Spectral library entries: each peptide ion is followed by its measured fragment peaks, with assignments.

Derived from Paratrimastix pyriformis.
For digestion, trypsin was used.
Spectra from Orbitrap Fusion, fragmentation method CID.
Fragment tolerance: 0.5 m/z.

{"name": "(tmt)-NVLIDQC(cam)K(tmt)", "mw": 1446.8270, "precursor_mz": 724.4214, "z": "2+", "mz_array": [1293.9,1292.8,1291.7,1290.8,1289.9,1275.8,1273.8,1272.8,1219.8,1218.7,1201.7,1176.8,1105.7,1104.7,1090.6,1073.5,1072.6,1015.5,1007.4,1005.7,988.3,987.3,986.5,913.9,912.6,902.2,892.5,792.0,789.6,786.6,785.6,784.5,783.2,780.6,779.4,767.4,761.2,716.9,715.7,714.4,712.4,708.7,707.1,704.0,703.1,701.6,699.9,694.1,693.4,692.4,690.3,689.2,686.4,678.9,674.8,669.6,667.4,666.5,664.4,663.3,662.5,656.1,648.2,647.3,646.3,645.4,641.3,638.3,624.5,623.3,619.6,605.3,577.4,557.4,556.3,555.4,539.3,537.3,536.3,528.4,462.4,458.3,444.2,443.3,442.4,430.2,416.4,415.3,376.3,359.2,345.3,344.3,343.2,331.2,316.3,313.5,299.4,230.3], "intensity_array": [8,28,6,23,13,3,2,3,1,9,2,1,2,19,6,1,6,1,2,45,1,1,2,1,9,1,37,1,1,1,9,96,2,2,40,3,1,2,47,1,2,5,3,2,2,3,1,1,2,3,1,9,1,4,3,35,1,2,100,2,3,1,1,16,8,3,2,4,1,1,1,7,3,3,41,2,1,1,11,3,2,6,3,30,1,2,2,14,10,4,2,25,1,1,5,1,1,12], "ion": ["","","","","","","","","","","","","y7 isotope","y7","","b7 isotope","b7","","","y6","","","","","b6","","y5","","","","b5 isotope","b5","","y4 isotope","y4","","","","prec-H2O++","","","","","","","","","","","","","","","","","b4","","","y3","","","","y3-NH3 isotope","y3-NH3","","","","","","","","","","b3 isotope","b3","","","y2 isotope","y2","a3","","","b2 isotope","b2","","","","a2","y1","y1-NH3","","b1","","","a1","","",""]}
Probability: 0.99

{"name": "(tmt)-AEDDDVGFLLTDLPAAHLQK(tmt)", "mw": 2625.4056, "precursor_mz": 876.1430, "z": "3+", "mz_array": [1636.0,1634.9,1522.7,1521.7,1323.8,1236.3,1199.8,1193.5,1192.6,1191.5,1173.3,1164.1,1097.7,1082.6,1080.4,1079.5,1078.5,1069.3,1063.1,1062.4,1061.4,1053.5,1050.1,1019.8,1006.6,1005.7,995.6,994.6,993.6,992.7,976.6,961.8,932.5,931.4,927.5,908.6,897.5,896.6,868.3,867.4,865.7,864.6,860.1,859.3,856.8,855.4,853.4,838.6,829.4,827.2,826.3,825.3,824.2,818.0,811.2,809.5,808.2,802.4,801.8,790.7,780.5,776.5,775.4,774.7,772.3,771.1,765.4,762.6,755.9,754.4,753.1,751.9,728.3,726.3,725.4,724.2,718.4,711.4,704.1,694.8,685.4,674.2,673.4,618.3,617.3,598.1,597.2,596.5,590.6,554.2,540.6,539.8,505.2,504.3,497.5,448.6,447.2,413.6,377.4,376.3], "intensity_array": [11,34,16,22,17,24,11,15,19,19,12,13,11,45,26,51,28,23,18,18,12,12,11,12,21,11,52,100,89,12,12,12,40,42,35,14,11,17,13,20,38,31,11,15,22,13,17,17,14,14,14,12,19,12,17,12,15,24,13,14,19,34,37,12,18,13,15,13,56,26,14,17,12,11,11,14,13,20,14,15,17,12,12,28,37,18,20,38,17,46,12,29,22,43,56,14,19,13,15,17], "ion": ["","","","","","","","","","b9","","y19++","","","","","b8","","","","","","","","","b17++","","","y7","","y7-NH3","","","b7","","","y6 isotope","y6","","","b14++","","","","","","","","","","","","","","","","","","","","","","b5 or y12++","","","","","","","y4","","b12-H2O++","","","","","y11++","","","","","","","","y3","","","b9++","","","","","","y2","y7++","","","","","y1"]}
Probability: 0.99